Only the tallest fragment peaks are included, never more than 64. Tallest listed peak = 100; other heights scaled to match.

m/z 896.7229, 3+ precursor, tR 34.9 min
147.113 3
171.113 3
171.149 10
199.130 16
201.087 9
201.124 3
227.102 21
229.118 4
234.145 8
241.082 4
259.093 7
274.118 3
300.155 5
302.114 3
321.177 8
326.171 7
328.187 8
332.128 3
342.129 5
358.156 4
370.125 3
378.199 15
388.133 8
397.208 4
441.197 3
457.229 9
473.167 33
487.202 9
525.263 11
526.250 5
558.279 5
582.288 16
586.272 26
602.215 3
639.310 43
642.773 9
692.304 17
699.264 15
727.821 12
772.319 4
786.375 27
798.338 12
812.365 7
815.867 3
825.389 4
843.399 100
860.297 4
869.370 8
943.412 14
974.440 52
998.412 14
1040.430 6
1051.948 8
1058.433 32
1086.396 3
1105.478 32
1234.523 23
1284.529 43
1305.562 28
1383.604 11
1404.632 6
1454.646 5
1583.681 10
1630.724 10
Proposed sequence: VVEEEPEMDPEVAEMMGFGGFGSSK
Confidence in the match: 99%
Mods: none
Chemical formula: C115H174N26O42S3
Precursor error: +1.0 ppm
Matched intensity: 87%
Bond coverage: 20 of 24
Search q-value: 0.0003
Order taken from the database: V1-E3, P6-E7, P10-E11
Fragment matches: y9 at 843.399, y10 at 974.440, y7 at 639.310, b11 at 1284.529, PEMD internal at 473.167, y11 at 1105.478, b9 at 1058.433, y13 at 1305.562, y8 at 786.375, b5 at 586.272, y12 at 1234.523, EP internal at 227.102, y6 at 582.288, y4 at 378.199, PEMDPE internal at 699.264, b8 at 943.412, y5 at 525.263, b12 at 1383.604, y16 at 1630.724, b14 at 1583.681, a2 at 171.149, b4 at 457.229, VEEE internal at 487.202, AE internal at 201.087, EEE internal at 388.133, y3 at 321.177, b3 at 328.187, y20^2 at 1051.948, y2 at 234.145, EE internal at 259.093, b7 at 812.365, PEV internal at 326.171, y14 at 1404.632, b9-H2O at 1040.430, EVA internal at 300.155, b13 at 1454.646, PEVAE internal at 526.250, a5 at 558.279, DPE internal at 342.129, VE internal at 229.118, EE-H2O internal at 241.082, y9-H2O at 825.389, PEVA internal at 397.208, VE-CO internal at 201.124, DPEV internal at 441.197, y1 at 147.113, VA internal at 171.113, EEE-H2O internal at 370.125, AEM internal at 332.128, y16^2 at 815.867

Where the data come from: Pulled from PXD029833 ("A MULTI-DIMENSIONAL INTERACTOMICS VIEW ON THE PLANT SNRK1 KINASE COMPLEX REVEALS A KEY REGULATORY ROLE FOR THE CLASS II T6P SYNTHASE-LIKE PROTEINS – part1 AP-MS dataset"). Source organism: Arabidopsis thaliana. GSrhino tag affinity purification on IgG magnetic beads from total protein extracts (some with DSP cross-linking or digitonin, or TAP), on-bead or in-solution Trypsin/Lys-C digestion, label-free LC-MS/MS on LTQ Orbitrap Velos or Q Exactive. Proteolysis was carried out with trypsin.